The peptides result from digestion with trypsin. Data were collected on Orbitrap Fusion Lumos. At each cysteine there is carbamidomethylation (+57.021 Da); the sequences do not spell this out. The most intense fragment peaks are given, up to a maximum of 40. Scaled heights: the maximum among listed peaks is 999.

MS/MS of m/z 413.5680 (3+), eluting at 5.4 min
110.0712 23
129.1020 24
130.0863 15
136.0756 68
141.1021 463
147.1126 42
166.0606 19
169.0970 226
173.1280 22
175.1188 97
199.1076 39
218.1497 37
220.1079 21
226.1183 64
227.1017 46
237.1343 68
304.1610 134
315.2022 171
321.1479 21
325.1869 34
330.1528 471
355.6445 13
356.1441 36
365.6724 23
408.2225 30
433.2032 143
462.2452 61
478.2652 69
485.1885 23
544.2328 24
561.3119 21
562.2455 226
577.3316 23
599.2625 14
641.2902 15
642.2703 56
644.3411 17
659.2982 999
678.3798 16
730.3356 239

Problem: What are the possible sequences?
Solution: VHPQVTVYPAK (almost certain)

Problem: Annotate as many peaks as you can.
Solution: immonium H = 110.0712; y1-H2O = 129.1020; y1-NH3 = 130.0863; immonium Y = 136.0756; y1 = 147.1126; y2 = 218.1497; b2 = 237.1343; y3 = 315.2022; b4 = 462.2452; y4 = 478.2652; b5 = 561.3119; y5 = 577.3316; y6 = 678.3798

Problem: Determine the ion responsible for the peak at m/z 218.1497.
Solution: Assignment for m/z 218.1497: y2, i.e. the last 2 residues (AK), charge 1+.